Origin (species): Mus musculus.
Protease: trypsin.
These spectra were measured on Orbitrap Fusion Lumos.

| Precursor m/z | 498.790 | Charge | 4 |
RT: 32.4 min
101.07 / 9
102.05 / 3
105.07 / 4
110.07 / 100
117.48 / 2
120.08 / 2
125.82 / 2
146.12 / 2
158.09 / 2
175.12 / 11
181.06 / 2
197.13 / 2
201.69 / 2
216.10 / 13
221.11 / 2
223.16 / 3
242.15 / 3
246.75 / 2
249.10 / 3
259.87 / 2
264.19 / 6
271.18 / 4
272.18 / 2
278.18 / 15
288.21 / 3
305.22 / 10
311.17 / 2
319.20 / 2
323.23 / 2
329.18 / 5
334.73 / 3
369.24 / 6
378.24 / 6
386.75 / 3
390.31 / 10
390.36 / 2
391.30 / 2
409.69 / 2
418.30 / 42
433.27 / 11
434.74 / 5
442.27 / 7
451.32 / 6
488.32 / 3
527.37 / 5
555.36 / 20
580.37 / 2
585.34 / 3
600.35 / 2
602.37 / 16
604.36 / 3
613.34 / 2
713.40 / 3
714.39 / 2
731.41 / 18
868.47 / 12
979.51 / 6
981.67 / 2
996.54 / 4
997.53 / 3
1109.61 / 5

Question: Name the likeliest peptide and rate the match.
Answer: (+304.21)-LHISQLQHENSILR
Confidence: very high

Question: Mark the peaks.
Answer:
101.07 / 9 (immonium Q)
102.05 / 3 (immonium E)
105.07 / 4 (?)
110.07 / 100 (immonium H)
117.48 / 2 (?)
120.08 / 2 (?)
125.82 / 2 (?)
146.12 / 2 (?)
158.09 / 2 (y1-NH3)
175.12 / 11 (y1)
181.06 / 2 (?)
197.13 / 2 (?)
201.69 / 2 (?)
216.10 / 13 (int SQ)
221.11 / 2 (?)
223.16 / 3 (?)
242.15 / 3 (int QL)
246.75 / 2 (?)
249.10 / 3 (?)
259.87 / 2 (?)
264.19 / 6 (?)
271.18 / 4 (y2-NH3)
272.18 / 2 (?)
278.18 / 15 (b2²⁺)
288.21 / 3 (y2)
305.22 / 10 (whole tag)
311.17 / 2 (int ISQ-H2O)
319.20 / 2 (?)
323.23 / 2 (?)
329.18 / 5 (int ISQ)
334.73 / 3 (b3²⁺)
369.24 / 6 (b4-H2O²⁺)
378.24 / 6 (b4²⁺)
386.75 / 3 (?)
390.31 / 10 (a1)
390.36 / 2 (?)
391.30 / 2 (?)
409.69 / 2 (?)
418.30 / 42 (b1)
433.27 / 11 (b5-H2O²⁺)
434.74 / 5 (y7²⁺)
442.27 / 7 (b5²⁺)
451.32 / 6 (?)
488.32 / 3 (y4)
527.37 / 5 (a2)
555.36 / 20 (b2)
580.37 / 2 (?)
585.34 / 3 (y5-NH3)
600.35 / 2 (?)
602.37 / 16 (y5)
604.36 / 3 (?)
613.34 / 2 (?)
713.40 / 3 (y6-H2O)
714.39 / 2 (?)
731.41 / 18 (y6)
868.47 / 12 (y7)
979.51 / 6 (y8-NH3)
981.67 / 2 (?)
996.54 / 4 (?)
997.53 / 3 (?)
1109.61 / 5 (y9)

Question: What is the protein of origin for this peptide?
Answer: Dynactin subunit 1 (Dctn1, O08788), residues 1102 to 1115.

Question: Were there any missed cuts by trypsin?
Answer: No.